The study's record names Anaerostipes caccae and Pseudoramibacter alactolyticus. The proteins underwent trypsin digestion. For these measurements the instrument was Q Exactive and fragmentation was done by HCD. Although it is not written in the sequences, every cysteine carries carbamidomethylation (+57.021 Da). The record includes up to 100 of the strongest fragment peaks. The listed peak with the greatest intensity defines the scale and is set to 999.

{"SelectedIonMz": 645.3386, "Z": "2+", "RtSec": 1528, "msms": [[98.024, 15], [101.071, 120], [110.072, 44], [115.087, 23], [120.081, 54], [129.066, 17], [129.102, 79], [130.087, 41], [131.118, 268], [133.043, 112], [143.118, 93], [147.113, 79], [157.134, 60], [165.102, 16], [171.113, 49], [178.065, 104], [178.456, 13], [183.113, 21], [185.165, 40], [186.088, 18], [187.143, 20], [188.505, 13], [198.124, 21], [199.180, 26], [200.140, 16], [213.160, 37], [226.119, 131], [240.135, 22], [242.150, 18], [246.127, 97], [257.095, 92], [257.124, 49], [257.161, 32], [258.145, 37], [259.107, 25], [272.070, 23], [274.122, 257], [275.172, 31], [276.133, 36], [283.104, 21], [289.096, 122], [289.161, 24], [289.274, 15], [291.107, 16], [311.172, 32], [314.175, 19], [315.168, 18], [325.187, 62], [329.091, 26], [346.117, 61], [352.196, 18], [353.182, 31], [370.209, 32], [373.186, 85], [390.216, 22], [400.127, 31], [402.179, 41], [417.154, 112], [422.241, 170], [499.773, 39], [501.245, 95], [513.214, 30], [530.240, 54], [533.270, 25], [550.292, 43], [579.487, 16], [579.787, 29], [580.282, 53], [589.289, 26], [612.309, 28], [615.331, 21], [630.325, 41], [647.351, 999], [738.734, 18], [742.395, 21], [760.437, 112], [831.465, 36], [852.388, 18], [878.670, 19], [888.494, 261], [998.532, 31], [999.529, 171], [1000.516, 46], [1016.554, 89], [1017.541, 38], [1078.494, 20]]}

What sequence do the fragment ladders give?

The precursor has m/z 645.3386 and charge 2+, which gives a neutral mass of 1288.663 Da.

y ladder, starting at 19.018 for water plus a proton, read from the C-terminus:
y1 147.113: +128.095 = K
y2 275.172: +128.059 = Q
y3 422.241: +147.069 = F
y5 647.351: +225.110 = maybe P + Q; order not shown
y6 760.437: +113.086 = L/I
y7 831.465: +71.028 = A
y8 888.494: +57.029 = G
y9 1016.554: +128.060 = Q
From the last y ion to the intact peptide (MH+): 273.12 = maybe C(+57.02) + L/I, or S + W; order not shown

We read the b series from the N-terminus, starting from a proton (1.007):
b2 274.122: +273.115 = maybe C(+57.02) + L/I, or S + W; order not shown
b3 402.179: +128.057 = Q
b ion 530.240: +128.061 = maybe Q, or A + G; order not shown

These steps get as far as [273.115 Da]QGAL[225.110 Da]FQK, leaving the gaps open. Any L could be I.

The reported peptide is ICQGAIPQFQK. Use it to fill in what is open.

- IC[Carbamidomethyl]: calculated 273.115, observed 273.115
- PQ: calculated 225.111, observed 225.110
The peptide's calculated mass is 1288.660 Da.

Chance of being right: 0.99
Peak annotations:
- 147.11: y1
- 275.17: y2
- 422.24: y3
- 647.35: y5
- 760.44: y6
- 831.47: y7
- 888.49: y8
- 1016.55: y9
- 274.12: b2
- 402.18: b3
- 530.24: b5
- 129.10: y1-H2O
- 130.09: y1-NH3
- 257.16: y2-H2O
- 258.15: y2-NH3
- 533.27: y4-NH3
- 630.33: y5-NH3
- 999.53: y9-NH3
- 580.28: y10-NH3²⁺
- 513.21: b5-NH3
- 246.13: a2
- 129.07: GA internal
- 186.09: QG internal
- 198.12: PQ-CO internal
- 226.12: PQ internal
- 242.15: GAI internal
- 257.12: QGA internal
- 276.13: QF internal
- 289.10: CQ internal
- 346.12: CQG internal
- 370.21: QGAI internal
- 373.19: PQF internal
- 417.15: CQGA internal
- 501.25: PQFQ internal
- 101.07: imm. Q
- 120.08: imm. F
- 133.04: imm. C(cam)